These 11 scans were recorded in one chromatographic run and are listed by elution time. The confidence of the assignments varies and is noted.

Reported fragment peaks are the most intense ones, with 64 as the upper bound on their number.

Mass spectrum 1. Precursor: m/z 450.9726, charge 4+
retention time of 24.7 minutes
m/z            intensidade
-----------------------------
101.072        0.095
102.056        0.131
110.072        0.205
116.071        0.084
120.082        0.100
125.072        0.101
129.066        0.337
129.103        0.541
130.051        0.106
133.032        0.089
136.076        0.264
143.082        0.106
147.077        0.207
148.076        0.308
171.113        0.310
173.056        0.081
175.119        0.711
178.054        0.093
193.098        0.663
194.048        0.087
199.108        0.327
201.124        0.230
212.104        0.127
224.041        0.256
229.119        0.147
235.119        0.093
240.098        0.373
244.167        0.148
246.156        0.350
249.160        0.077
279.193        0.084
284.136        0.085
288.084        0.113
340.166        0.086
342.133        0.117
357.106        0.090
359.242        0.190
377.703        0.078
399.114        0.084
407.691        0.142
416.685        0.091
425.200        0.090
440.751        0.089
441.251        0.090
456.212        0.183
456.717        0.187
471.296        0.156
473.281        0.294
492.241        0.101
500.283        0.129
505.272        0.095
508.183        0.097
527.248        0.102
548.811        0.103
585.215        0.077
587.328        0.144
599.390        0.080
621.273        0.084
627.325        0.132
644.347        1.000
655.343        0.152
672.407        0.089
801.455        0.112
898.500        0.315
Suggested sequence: VEN(+0.98)GDSTPTPEDGKKPK with an M+1 precursor
Match confidence: 90%
Modified residues: deamidation on N3
Elemental formula: C75H122N20O31
Fragment assignments: {"y2": 244.17, "y5++": 279.19, "y6": 672.41, "y7": 801.46, "y8": 898.50, "y9++": 500.28, "y10++": 548.81, "b2": 229.12, "y1-H2O": 129.10, "y8-H2O++": 440.75, "b6-H2O": 585.22, "a2": 201.12, "immonium E": 102.06, "y8-H2O++ isotope": 441.25}

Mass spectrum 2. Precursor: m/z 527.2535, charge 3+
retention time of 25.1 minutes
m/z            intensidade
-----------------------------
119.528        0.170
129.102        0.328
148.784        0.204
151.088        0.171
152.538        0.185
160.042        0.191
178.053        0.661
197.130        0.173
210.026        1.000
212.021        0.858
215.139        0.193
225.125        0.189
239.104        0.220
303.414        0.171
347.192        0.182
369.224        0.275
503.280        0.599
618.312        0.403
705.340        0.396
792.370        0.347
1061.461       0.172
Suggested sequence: EIKDQSSSSN(+0.98)GVAEK
Match confidence: 90%
Modified residues: deamidation on N10
Elemental formula: C63H106N18O29
Fragment assignments: {"y3": 347.19, "y5": 503.28, "y6": 618.31, "y7": 705.34, "y8": 792.37, "y1-H2O": 129.10, "b2-H2O": 225.13, "a2": 215.14}

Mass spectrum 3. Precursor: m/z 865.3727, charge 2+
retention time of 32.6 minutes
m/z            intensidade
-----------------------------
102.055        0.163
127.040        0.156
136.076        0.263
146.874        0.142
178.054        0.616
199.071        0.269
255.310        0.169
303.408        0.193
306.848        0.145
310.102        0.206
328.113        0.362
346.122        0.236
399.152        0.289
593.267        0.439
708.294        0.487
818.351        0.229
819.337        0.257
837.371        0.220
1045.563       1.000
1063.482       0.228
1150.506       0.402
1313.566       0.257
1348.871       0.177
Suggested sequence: ESEAYSNLQN(+0.98)C(+57.02)TNAK
Match confidence: 85%
Modified residues: deamidation on N10 and carbamidomethylation on C11
Elemental formula: C69H108N20O30S
Fragment assignments: {"y5": 593.27, "y6": 708.29, "y9": 1063.48, "y10": 1150.51, "y11": 1313.57, "b3": 346.12, "b2-H2O": 199.07, "b3-H2O": 328.11, "b4-H2O": 399.15, "a1": 102.06, "immonium Y": 136.08}

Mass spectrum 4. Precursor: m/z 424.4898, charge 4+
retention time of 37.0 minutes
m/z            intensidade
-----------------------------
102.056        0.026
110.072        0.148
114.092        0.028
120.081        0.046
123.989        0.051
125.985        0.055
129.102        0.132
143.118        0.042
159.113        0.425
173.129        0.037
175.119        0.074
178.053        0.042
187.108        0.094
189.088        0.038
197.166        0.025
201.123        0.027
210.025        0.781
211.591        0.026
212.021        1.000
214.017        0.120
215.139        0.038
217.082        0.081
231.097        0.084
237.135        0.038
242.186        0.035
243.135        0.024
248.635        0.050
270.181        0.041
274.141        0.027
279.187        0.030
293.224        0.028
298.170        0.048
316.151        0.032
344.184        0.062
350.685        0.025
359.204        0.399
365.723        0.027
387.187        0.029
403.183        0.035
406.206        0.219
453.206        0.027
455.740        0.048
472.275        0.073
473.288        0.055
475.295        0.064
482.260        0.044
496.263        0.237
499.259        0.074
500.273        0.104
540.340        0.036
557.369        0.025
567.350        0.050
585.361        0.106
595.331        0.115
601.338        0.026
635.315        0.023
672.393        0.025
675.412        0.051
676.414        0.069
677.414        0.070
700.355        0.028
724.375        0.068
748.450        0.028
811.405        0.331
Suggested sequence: IKTELISVSEVHPSR
Match confidence: 99%
Modified residues: none
Elemental formula: C74H127N21O24
Cleavage: one end was not made by the enzyme
Fragment assignments: {"y1": 175.12, "y3": 359.20, "y4": 496.26, "y4++": 248.64, "y5": 595.33, "y5++": 298.17, "y6": 724.38, "y7": 811.41, "y7++": 406.21, "y8++": 455.74, "y9++": 499.26, "b2": 242.19, "b4": 472.28, "b5": 585.36, "b5-H2O": 567.35, "a5": 557.37, "internal SVS": 274.14, "internal VSE": 316.15, "internal TEL": 344.18, "internal SVSE": 403.18, "internal SEVH": 453.21, "immonium E": 102.06, "immonium H": 110.07}

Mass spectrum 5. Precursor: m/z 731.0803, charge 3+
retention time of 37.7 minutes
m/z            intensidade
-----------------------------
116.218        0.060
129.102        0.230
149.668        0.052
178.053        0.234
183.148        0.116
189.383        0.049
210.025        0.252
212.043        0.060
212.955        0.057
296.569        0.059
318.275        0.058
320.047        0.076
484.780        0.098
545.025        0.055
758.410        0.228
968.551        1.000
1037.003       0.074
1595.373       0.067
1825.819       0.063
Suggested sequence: KVPAAVQGERSVPITQTGPVR with an M+1 precursor
Match confidence: 50%
Alternative assignments: KVPAAVQ(+0.98)GERSVPITQTGPVR 10%
A deamidated peptide is hard to tell from a heavier isotope of the unmodified one.
Fragment assignments (top candidate): {"y7": 758.41, "y9": 968.55, "y9++": 484.78}

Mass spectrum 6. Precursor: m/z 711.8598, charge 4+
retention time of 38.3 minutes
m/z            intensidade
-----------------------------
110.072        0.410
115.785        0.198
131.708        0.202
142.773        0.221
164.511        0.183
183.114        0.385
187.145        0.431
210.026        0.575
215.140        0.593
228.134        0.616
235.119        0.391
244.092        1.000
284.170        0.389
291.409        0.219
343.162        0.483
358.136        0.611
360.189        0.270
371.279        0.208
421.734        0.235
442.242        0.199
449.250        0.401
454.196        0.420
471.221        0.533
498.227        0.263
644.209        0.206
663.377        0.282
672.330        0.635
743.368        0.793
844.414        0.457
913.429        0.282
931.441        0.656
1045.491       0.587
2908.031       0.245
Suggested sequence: INDQITITPHIPN(+0.98)RNANSTATESAHK
Match confidence: 45%
Alternative assignments: INDQITITPHIPNRN(+0.98)ANSTATESAHK 30%; INDQITITPHIPNRNAN(+0.98)STATESAHK 5%
Fragment assignments (top candidate): {"y2": 284.17, "y4": 442.24, "y6": 672.33, "y7": 743.37, "y8": 844.41, "y9": 931.44, "y10": 1045.49, "b2": 228.13, "b3": 343.16, "b4": 471.22, "y9-H2O": 913.43, "b4-NH3": 454.20, "internal IT-CO": 187.15, "internal IT": 215.14, "internal PH": 235.12, "internal DQ": 244.09, "internal NDQ": 358.14, "internal ITPH": 449.25, "immonium H": 110.07}

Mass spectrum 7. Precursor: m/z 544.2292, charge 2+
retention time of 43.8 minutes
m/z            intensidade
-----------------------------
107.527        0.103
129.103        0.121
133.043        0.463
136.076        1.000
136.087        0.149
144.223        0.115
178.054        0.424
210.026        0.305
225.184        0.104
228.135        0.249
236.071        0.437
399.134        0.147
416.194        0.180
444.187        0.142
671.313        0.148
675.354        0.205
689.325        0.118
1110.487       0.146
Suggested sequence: GGLYGGPSYC(+57.02)G
Match confidence: 80%
Fragment assignments: {"y2": 236.07, "y3": 399.13, "b3": 228.14, "b8": 689.33, "b8-H2O": 671.31, "immonium C(cam)": 133.04, "immonium Y": 136.08}

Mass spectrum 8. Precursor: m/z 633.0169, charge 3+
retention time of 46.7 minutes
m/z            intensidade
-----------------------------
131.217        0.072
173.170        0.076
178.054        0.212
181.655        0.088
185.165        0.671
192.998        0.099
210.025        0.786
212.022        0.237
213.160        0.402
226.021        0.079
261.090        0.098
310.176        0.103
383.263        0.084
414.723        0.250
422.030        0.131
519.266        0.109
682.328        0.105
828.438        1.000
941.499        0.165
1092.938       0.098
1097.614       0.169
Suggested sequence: VIVAMERGVIPGNLHYK with an M+1 precursor
Match confidence: 70%
Fragment assignments: {"y2": 310.18, "y7": 828.44, "y7++": 414.72, "y10": 1097.61, "b2": 213.16, "b4": 383.26, "a2": 185.17, "internal ME": 261.09, "internal PGNLH": 519.27, "internal PGNLHY": 682.33}

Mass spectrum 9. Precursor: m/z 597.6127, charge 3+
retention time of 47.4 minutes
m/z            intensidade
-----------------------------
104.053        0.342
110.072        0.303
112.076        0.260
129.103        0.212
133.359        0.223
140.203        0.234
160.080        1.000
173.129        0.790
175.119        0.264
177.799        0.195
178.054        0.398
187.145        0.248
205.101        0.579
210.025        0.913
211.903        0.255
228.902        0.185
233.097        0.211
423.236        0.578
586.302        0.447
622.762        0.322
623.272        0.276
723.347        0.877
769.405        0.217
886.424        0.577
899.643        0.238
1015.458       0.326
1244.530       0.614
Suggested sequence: MTLSIDNEYHYTFR with an M+1 precursor
Match confidence: 99%
Modified residues: none
Elemental formula: C80H116N20O25S
Fragment assignments: {"y1": 175.12, "y3": 423.24, "y4": 586.30, "y5": 723.35, "y6": 886.42, "y7": 1015.46, "y9": 1244.53, "y9++": 622.76, "b2": 233.10, "a2": 205.10, "immonium M": 104.05, "immonium H": 110.07}

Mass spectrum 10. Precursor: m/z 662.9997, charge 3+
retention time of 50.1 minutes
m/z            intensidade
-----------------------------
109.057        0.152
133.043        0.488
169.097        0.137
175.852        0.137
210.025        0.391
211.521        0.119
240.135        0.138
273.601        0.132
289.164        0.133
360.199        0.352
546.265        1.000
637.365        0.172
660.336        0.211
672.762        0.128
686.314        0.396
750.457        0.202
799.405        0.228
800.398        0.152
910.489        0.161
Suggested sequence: APAAGVLGLC(+57.02)TC(+57.02)LRGEAGGR with an M+1 precursor
Match confidence: 75%
Fragment assignments: {"y3": 289.16, "y4": 360.20, "y6": 546.27, "b2": 169.10, "b3": 240.14, "b8": 637.37, "b9": 750.46, "b10": 910.49, "immonium C(cam)": 133.04}

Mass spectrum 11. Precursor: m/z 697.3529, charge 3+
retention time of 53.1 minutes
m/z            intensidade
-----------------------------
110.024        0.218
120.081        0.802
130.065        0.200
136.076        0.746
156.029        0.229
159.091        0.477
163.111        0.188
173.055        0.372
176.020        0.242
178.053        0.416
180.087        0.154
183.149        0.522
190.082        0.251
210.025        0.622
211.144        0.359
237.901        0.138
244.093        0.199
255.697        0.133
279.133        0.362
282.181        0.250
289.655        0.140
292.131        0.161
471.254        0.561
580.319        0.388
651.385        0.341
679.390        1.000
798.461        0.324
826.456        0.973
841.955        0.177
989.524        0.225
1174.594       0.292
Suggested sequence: RTPPAGVFYQGWSATPIANG
Match confidence: 90%
Modified residues: none
Elemental formula: C96H140N26O27
Cleavage: one end was not made by the enzyme
Fragment assignments: {"y2": 190.08, "y5": 471.25, "b6": 580.32, "b7": 679.39, "b8": 826.46, "b9": 989.52, "b11": 1174.59, "y2-NH3": 173.06, "y3-NH3": 244.09, "a8": 798.46, "internal PI-CO": 183.15, "internal PI": 211.14, "internal PIA": 282.18, "internal YQ": 292.13, "immonium F": 120.08, "immonium Y": 136.08, "immonium W": 159.09}

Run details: The enzyme used for digestion was trypsin. Measured on Q Exactive (HCD).